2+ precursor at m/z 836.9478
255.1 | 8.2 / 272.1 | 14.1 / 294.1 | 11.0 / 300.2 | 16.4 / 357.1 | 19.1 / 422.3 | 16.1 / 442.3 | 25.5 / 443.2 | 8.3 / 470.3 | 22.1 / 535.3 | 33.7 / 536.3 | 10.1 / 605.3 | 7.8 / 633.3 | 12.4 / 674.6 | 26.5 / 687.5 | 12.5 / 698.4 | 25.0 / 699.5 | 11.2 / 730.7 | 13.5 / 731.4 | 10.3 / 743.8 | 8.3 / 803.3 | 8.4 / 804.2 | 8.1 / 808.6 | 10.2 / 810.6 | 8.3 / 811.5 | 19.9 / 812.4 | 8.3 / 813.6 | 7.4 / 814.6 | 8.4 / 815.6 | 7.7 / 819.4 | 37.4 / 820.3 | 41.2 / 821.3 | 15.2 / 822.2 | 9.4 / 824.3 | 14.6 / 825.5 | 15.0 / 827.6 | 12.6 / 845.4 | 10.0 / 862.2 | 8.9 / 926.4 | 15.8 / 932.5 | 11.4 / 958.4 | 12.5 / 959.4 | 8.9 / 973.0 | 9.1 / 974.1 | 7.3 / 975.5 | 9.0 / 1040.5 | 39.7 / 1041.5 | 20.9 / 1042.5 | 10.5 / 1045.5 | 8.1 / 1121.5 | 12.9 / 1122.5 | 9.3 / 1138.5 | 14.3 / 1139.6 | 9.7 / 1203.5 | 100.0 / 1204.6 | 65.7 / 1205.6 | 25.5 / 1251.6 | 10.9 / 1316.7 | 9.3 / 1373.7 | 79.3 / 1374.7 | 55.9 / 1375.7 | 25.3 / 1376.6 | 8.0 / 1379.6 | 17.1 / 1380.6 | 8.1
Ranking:
1. WLGIYNDLYLQFK [fairly high, 90%]
Theoretical neutral mass: 1671.8661 Da
Share of listed intensity explained: 66%
Neutral mass: 1671.881 Da
Order not shown by the fragments: W1-L2, F12-K13
Fragment assignments: 272.1 a2 | 294.1 y2 | 300.2 b2 | 357.1 b3 | 422.3 y3 | 442.3 a4 | 470.3 b4 | 535.3 y4 | 536.3 y4 13C | 605.3 a5 | 633.3 b5 | 687.5 y11^2+ | 698.4 y5 | 699.5 y5 13C | 811.5 y6 | 812.4 y6 13C | 845.4 b7-NH3 | 926.4 y7 | 958.4 b8-NH3 | 959.4 b8-NH3 13C | 975.5 b8 | 1040.5 y8 | 1041.5 y8 13C | 1121.5 b9-NH3 | 1122.5 b9-NH3 13C | 1138.5 b9 | 1139.6 b9 13C | 1203.5 y9 | 1204.6 y9 13C | 1251.6 b10 | 1316.7 y10 | 1373.7 y11 | 1374.7 y11 13C | 1379.6 b11 | 1380.6 b11 13C

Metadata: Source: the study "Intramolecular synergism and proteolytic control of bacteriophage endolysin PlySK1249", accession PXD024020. Organisms in this study: Streptococcus agalactiae FSL S3-026 and Streptococcus dysgalactiae subsp. equisimilis SK1249. enzyme=trypsin. Fragment tolerance: 0.5 m/z.